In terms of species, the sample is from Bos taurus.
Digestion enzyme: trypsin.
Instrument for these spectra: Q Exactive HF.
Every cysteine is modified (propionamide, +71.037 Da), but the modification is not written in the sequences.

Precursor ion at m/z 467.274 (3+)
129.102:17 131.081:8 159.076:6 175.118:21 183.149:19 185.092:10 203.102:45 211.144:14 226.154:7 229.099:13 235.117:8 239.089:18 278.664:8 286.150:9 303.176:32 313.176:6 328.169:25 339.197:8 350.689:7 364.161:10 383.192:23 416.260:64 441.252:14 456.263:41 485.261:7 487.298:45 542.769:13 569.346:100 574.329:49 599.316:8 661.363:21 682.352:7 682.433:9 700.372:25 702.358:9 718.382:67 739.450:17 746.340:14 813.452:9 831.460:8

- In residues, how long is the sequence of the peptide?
  Residues: 13.

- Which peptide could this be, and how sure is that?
  KPMVILGSSALQR
Estimated probability: 0.99

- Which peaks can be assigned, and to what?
  175.118: y1; 303.176: y2; 416.260: y3; 487.298: y4; 574.329: y5; 661.363: y6; 718.382: y7; 831.460: y8; 226.154: b2; 456.263: b4; 569.346: b5; 682.433: b6; 739.450: b7; 286.150: y2-NH3; 278.664: y5-H2O^2+; 700.372: y7-H2O; 350.689: y7-H2O^2+; 813.452: y8-H2O; 131.081: int SA-CO; 159.076: int SA; 229.099: int PM; 328.169: int PMV; 441.252: int PMVI